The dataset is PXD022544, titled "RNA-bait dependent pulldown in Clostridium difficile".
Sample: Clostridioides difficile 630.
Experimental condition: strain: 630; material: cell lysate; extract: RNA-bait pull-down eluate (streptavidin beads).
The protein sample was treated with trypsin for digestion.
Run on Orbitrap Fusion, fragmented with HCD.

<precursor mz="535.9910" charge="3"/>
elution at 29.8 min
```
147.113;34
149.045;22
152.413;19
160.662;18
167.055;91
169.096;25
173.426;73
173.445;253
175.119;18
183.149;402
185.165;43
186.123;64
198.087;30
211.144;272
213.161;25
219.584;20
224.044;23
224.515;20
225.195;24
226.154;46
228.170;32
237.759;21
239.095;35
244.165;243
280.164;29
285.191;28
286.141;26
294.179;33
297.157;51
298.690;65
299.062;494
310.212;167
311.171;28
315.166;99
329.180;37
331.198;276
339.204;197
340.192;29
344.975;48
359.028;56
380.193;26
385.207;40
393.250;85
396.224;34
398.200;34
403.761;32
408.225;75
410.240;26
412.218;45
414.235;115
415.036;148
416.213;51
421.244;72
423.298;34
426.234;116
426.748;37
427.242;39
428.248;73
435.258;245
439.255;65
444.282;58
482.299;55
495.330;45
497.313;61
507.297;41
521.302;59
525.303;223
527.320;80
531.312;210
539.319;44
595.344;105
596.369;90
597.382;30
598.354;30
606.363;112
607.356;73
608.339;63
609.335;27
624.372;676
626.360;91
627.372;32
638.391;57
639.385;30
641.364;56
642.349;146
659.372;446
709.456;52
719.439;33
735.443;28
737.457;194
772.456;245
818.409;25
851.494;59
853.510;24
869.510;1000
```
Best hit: GKEPIVIPLQSISPK
Est. probability: 0.99
Elemental formula: C74H128N18O21; Calculated monoisotopic mass: 1604.9501 Da; Explained intensity: 66%; Cleavages seen: 13 of 14; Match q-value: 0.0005; Organism: Clostridioides difficile; Observed mass: 1604.951 Da
Labelled peaks:
y1: 147.11
y2: 244.17
y3: 331.20
y4: 444.28
y5: 531.31
y6: 659.37
y7: 772.46
y8: 869.51
y8++: 435.26
b2: 186.12
b3: 315.17
b4: 412.22
b5: 525.30
b6: 624.37
b7: 737.46
b12++: 638.39
y2-H2O: 226.15
y6-H2O: 641.36
y6-NH3: 642.35
y8-H2O: 851.49
y8-NH3++: 426.75
b2-NH3: 169.10
b3-H2O: 297.16
b5-H2O: 507.30
b6-H2O: 606.36
b7-H2O: 719.44
a7: 709.46
internal PI-CO: 183.15
internal IV-CO: 185.17
internal PI: 211.14
internal IV: 213.16
internal PIV: 310.21
internal LQS-H2O: 311.17
internal LQS: 329.18
internal PLQ: 339.20
internal SISP: 385.21
internal QSIS: 416.21
internal PIVI: 423.30
internal PLQS: 426.23
internal EPIV: 439.26
internal PLQSI: 539.32